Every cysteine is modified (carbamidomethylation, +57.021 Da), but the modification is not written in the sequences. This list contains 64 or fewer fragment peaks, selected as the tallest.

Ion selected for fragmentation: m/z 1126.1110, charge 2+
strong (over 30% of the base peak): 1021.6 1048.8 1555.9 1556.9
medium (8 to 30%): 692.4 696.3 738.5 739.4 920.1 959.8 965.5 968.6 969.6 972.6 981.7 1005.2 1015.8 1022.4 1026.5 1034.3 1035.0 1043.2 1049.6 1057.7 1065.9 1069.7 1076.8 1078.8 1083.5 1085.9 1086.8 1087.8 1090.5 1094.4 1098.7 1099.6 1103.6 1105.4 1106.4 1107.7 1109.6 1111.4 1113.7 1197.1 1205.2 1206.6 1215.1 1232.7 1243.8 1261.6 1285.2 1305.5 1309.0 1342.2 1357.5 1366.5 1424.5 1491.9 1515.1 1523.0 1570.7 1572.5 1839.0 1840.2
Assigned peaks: 696.3 b(7) | 920.1 y(18)++ | 972.6 y(10) | 1069.7 y(21)++ | 1085.9 y(11) | 1086.8 y(11) 13C | 1232.7 y(12) | 1555.9 y(15) | 1556.9 y(15) 13C | 1839.0 y(18)
Assignment: LPSDPSVPIIM[+15.9949]IGPGTGLAPFR, highly likely
Formula: C103H167N25O29S | Monoisotopic mass: 2250.2082 Da | Share of listed intensity explained: 23% | Species: Ceratopteris richardii | Observed mass: 2250.207 Da | Residues whose order the peaks leave open: P2-D4, P5-V7, P8-I10, G13-R22

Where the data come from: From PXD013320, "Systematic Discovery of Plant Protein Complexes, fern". Taxonomy: Ceratopteris richardii. Recorded for this sample: run type: fraction series; material: frond extract; extract: native extract, size exclusion chromatography. Digestion enzyme: trypsin. Tandem mass spectra were obtained on Orbitrap Fusion. Fragment masses are of low resolution, good to about 0.5 m/z.